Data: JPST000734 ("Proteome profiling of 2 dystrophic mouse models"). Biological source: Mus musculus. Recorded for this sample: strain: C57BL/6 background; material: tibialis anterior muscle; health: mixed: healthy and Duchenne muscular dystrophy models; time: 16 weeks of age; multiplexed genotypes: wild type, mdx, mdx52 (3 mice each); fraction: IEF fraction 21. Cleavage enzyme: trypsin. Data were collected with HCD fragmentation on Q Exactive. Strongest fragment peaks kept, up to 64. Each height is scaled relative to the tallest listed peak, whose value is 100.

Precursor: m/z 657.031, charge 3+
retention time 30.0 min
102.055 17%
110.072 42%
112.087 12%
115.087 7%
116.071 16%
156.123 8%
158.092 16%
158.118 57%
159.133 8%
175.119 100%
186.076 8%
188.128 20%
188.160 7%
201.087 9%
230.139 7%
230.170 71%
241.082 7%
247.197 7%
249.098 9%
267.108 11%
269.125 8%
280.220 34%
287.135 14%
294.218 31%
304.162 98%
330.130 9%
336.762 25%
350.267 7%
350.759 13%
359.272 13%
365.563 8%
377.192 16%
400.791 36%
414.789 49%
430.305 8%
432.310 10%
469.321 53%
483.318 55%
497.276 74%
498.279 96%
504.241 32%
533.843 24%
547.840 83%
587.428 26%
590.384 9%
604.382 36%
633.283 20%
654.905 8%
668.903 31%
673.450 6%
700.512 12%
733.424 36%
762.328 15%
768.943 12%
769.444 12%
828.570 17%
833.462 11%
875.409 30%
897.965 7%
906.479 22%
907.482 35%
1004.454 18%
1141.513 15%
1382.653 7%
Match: (tmt)-K(tmt)IQHELEEAEER, possible; else (tmt)-K(tmt)LQHELEEAEER, possible
Mass alone cannot separate the I and L versions.
Observed mass: 1968.071 Da
Peak labels (first sequence):
102.055 17% (immonium E)
110.072 42% (immonium H)
112.087 12% (immonium R-NH3)
115.087 7% (n/a)
116.071 16% (n/a)
156.123 8% (n/a)
158.092 16% (y1-NH3)
158.118 57% (n/a)
159.133 8% (n/a)
175.119 100% (y1)
186.076 8% (n/a)
188.128 20% (n/a)
188.160 7% (n/a)
201.087 9% (int. EA)
230.139 7% (n/a)
230.170 71% (cleaved tag)
241.082 7% (n/a)
247.197 7% (n/a)
249.098 9% (int. HE-H2O)
267.108 11% (int. HE)
269.125 8% (n/a)
280.220 34% (n/a)
287.135 14% (y2-NH3)
294.218 31% (b1^2+)
304.162 98% (y2)
330.130 9% (int. EEA)
336.762 25% (n/a)
350.267 7% (n/a)
350.759 13% (b2^2+)
359.272 13% (n/a)
365.563 8% (n/a)
377.192 16% (n/a)
400.791 36% (n/a)
414.789 49% (b3^2+)
430.305 8% (n/a)
432.310 10% (n/a)
469.321 53% (n/a)
483.318 55% (b4^2+)
497.276 74% (n/a)
498.279 96% (n/a)
504.241 32% (y4)
533.843 24% (n/a)
547.840 83% (b5^2+)
587.428 26% (b1)
590.384 9% (n/a)
604.382 36% (b6^2+)
633.283 20% (y5)
654.905 8% (n/a)
668.903 31% (b7^2+)
673.450 6% (n/a)
700.512 12% (b2)
733.424 36% (b8^2+)
762.328 15% (y6)
768.943 12% (b9^2+)
769.444 12% (b9^2+ isotope)
828.570 17% (b3)
833.462 11% (b10^2+)
875.409 30% (y7)
897.965 7% (n/a)
906.479 22% (n/a)
907.482 35% (n/a)
1004.454 18% (y8)
1141.513 15% (y9)
1382.653 7% (y11)